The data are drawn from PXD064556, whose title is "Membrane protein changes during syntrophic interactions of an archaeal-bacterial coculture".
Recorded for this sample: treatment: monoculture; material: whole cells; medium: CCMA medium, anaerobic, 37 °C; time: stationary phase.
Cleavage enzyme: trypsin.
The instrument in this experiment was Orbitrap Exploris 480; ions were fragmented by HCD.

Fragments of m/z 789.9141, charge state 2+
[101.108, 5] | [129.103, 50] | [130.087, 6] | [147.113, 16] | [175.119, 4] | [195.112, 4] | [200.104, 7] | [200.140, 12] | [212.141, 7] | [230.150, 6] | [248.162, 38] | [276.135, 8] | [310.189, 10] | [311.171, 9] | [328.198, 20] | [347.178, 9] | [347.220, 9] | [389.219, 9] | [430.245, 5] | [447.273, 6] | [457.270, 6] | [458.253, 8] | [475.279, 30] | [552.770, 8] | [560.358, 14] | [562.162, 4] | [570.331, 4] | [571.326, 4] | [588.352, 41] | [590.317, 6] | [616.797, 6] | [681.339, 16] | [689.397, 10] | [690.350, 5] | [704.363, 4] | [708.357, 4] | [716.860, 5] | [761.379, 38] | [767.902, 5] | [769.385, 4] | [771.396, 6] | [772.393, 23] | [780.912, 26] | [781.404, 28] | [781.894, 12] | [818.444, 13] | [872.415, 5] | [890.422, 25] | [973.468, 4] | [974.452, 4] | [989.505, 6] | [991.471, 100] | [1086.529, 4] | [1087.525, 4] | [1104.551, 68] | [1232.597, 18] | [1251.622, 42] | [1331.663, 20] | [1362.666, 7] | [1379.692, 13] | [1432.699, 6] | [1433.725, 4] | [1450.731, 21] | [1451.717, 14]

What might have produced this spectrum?
KAQFITEGNDQVTK [99%]

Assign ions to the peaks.
- 147.11: y1
- 248.16: y2
- 590.32: y5
- 704.36: y6
- 761.38: y7
- 890.42: y8
- 991.47: y9
- 1251.62: y11
- 1379.69: y12
- 690.35: y12 2+
- 1450.73: y13
- 200.14: b2
- 328.20: b3
- 588.35: b5
- 689.40: b6
- 818.44: b7
- 989.51: b9
- 1104.55: b10
- 552.77: b10 2+
- 1232.60: b11
- 616.80: b11 2+
- 1331.66: b12
- 1432.70: b13
- 716.86: b13 2+
- 129.10: y1-H2O
- 130.09: y1-NH3
- 230.15: y2-H2O
- 457.27: y4-H2O
- 872.42: y8-H2O
- 973.47: y9-H2O
- 974.45: y9-NH3
- 1362.67: y12-NH3
- 681.34: y12-H2O 2+
- 310.19: b3-H2O
- 311.17: b3-NH3
- 570.33: b5-H2O
- 571.33: b5-NH3
- 1086.53: b10-H2O
- 1087.53: b10-NH3
- 708.36: b13-NH3 2+
- 101.11: a1
- 560.36: a5
- 780.91: precursor-H2O 2+
- 781.40: precursor-NH3 2+
- 200.10: internal-AQ
- 276.14: internal-QF
- 389.22: internal-QFI

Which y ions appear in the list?
y1, y2, y5, y6, y7, y8, y9, y11, y12 and y13.

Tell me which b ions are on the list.
b2, b3, b5, b6, b7, b9, b10, b11, b12 and b13.

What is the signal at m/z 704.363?
It is y6 at m/z 704.363: the last 6 residues (NDQVTK), charge 1+.

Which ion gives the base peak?
Ion: y9. m/z: 991.471. Corresponds to the last 9 residues (TEGNDQVTK), charge 1+.